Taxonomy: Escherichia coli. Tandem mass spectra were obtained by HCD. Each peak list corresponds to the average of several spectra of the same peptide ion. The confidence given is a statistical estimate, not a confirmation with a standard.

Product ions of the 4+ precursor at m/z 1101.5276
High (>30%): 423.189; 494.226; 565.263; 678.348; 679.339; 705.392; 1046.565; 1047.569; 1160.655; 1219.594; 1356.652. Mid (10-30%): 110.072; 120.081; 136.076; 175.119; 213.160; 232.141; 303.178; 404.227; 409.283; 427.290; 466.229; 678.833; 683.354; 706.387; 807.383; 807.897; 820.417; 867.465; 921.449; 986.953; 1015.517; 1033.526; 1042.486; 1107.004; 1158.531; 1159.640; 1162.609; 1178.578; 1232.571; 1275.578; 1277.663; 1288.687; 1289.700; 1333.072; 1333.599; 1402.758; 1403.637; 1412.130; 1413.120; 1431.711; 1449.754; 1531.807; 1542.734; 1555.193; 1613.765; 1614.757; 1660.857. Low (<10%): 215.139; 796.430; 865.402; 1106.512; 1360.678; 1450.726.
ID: Q(+0.98)VDPAALTVHYVTALGTDSFSQQMLDAWHGENVDTSLTQR
Est. probability: 75%
Other possibilities: QVDPAALTVHYVTALGTDSFSQQ(+0.98)MLDAWHGENVDTSLTQR, 5%; QVDPAALTVHYVTALGTDSFSQ(+0.98)QMLDAWHGENVDTSLTQR, 5%
Peak annotations under the best match: 110.072: imm. H, 120.081: imm. F, 136.076: imm. Y, 175.119: y1, 215.139: int. LT, 303.178: y2, 404.227: y3, 423.189: b4-H2O, 494.226: b5-H2O, 565.263: b6-H2O, 678.348: b7-H2O, 678.833: y12++, 679.339: b7-NH3, 705.392: y6, 706.387: y6 isotope, 807.383: y14++, 807.897: y14++ isotope, 820.417: y7, 921.449: y16++, 986.953: y17++, 1015.517: b10-H2O, 1033.526: b10, 1042.486: y18-NH3++, 1106.512: y19-NH3++, 1107.004: y19-NH3++ isotope, 1158.531: y20++, 1178.578: b11-H2O, 1219.594: y11, 1275.578: y22++, 1277.663: b12-H2O, 1333.072: y23++, 1356.652: y12, 1403.637: y25-NH3++, 1412.130: y25++, 1449.754: b14-H2O, 1450.726: b14-NH3, 1542.734: y13, 1613.765: y14, 1614.757: y14 isotope